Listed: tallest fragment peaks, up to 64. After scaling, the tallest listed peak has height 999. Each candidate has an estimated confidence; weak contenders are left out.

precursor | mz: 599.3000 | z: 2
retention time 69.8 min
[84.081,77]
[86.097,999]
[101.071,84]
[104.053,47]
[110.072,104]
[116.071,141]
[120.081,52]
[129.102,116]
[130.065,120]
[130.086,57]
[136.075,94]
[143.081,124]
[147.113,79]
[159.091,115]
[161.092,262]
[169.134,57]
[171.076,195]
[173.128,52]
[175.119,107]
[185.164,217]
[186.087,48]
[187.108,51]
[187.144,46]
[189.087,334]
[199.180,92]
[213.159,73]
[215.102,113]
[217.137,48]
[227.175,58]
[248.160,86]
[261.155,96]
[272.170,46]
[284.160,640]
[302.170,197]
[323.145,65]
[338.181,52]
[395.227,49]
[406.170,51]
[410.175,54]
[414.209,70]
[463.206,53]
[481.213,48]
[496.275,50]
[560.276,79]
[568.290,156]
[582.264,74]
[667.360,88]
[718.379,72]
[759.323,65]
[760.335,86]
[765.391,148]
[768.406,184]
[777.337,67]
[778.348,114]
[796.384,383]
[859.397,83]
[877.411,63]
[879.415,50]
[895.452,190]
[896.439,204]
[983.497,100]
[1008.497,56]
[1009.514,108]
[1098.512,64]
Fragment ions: 175.12 (y1+); 338.18 (y2+); 568.29 (y4+); 667.36 (y5+); 768.41 (y6+); 983.50 (y8+); 215.10 (b2+); 187.11 (a2+); 101.07 (imm. Q); 104.05 (imm. M); 136.08 (imm. Y)
Interpretation: VDSQTVMVYR - strong
Molecular formula: C51H84N14O17S
Calculated monoisotopic mass: 1196.5860 Da
Error: -0.4 ppm
Intensity explained: 14%
Observed mass: 1196.585 Da
Order taken from the database: V1-D2, S3-Q4, M7-V8

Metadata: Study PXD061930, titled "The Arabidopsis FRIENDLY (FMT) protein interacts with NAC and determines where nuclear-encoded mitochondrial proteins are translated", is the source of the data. Source organism: Arabidopsis thaliana. The sample: material: seedlings; time: 8 days growth, 6 h biotin labelling; medium: liquid medium; extract: streptavidin-purified biotinylated proteins, on-bead trypsin digest. Enzyme used for proteolysis: trypsin. Analysis was carried out on Q Exactive Plus.